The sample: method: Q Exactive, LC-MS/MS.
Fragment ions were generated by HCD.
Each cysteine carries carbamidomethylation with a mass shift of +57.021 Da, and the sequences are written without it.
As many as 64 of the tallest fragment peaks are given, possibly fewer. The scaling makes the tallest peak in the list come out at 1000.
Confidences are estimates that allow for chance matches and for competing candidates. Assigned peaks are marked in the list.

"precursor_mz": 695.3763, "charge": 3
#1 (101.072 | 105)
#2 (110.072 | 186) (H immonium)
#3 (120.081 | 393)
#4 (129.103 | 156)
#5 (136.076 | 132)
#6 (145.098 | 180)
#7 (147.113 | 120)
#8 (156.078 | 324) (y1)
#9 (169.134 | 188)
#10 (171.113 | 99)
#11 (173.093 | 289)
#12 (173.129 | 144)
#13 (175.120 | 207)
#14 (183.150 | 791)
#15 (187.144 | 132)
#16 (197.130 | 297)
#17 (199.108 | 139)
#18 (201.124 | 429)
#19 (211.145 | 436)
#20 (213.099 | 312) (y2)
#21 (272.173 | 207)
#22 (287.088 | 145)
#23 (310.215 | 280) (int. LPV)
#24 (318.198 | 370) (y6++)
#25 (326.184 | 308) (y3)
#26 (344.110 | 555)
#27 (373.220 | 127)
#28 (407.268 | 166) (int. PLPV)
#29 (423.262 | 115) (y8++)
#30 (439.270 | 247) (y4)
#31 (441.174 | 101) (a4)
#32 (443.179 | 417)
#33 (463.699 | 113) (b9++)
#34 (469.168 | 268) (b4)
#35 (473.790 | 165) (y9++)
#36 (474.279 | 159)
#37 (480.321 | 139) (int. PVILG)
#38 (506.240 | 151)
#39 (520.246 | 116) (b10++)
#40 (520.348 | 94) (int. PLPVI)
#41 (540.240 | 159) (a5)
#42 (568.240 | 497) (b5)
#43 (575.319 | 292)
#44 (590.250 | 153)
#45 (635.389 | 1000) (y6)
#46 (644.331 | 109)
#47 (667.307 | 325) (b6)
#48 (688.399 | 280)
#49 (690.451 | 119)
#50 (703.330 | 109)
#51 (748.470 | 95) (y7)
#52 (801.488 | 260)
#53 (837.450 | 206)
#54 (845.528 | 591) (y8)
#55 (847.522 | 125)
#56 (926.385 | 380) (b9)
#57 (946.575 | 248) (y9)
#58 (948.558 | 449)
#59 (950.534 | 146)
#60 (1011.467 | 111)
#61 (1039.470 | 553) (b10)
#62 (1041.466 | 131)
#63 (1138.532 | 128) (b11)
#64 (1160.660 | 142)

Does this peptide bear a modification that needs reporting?
Modified: yes (deamidation on N9).

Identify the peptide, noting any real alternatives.
#1 SDEHVVSGN[Deamidated]LVTPLPVILGH	almost certain

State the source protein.
Alcohol dehydrogenase 1C (ADH1C, P00326), residues 49 to 68.

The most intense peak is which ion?
That's y6 at m/z 635.389, in other words the last 6 residues (PVILGH), charge 1+.

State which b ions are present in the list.
b4, b5, b6, b9, b10 and b11.

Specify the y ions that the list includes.
y1, y2, y3, y4, y6, y7, y8 and y9.